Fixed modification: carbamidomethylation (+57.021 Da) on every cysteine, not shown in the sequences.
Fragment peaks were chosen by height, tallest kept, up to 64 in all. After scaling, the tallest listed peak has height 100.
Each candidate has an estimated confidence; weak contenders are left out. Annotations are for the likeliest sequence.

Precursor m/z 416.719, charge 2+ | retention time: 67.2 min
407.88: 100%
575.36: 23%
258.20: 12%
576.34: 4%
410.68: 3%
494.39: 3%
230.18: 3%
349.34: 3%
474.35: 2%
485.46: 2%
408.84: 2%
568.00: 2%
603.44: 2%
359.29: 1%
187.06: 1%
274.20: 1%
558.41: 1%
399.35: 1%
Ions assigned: {"a2": 230.18, "b2": 258.20, "precursor-H2O^2": 407.88, "y5": 575.36, "y5 M+1": 576.34}
Proposed peptides:
  AWTDAIR (0.90)
Elemental formula: C37H57N11O11
Calculated mass: 831.4239 Da
Intensity explained: 85%
Bond coverage: 1 of 6
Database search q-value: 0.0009
Neutral mass: 831.423 Da
Order not fixed by the main ion series: A1-W2, T3-R7

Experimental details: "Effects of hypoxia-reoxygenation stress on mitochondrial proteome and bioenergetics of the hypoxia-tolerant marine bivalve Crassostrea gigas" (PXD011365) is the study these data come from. Organism(s): Magallana gigas. Sample details: material: gill mitochondria; extract: phosphoprotein-enriched mitochondrial proteins. enzyme=trypsin. MS/MS fragmentation: CID. Fragment m/z values are accurate only to about 0.5.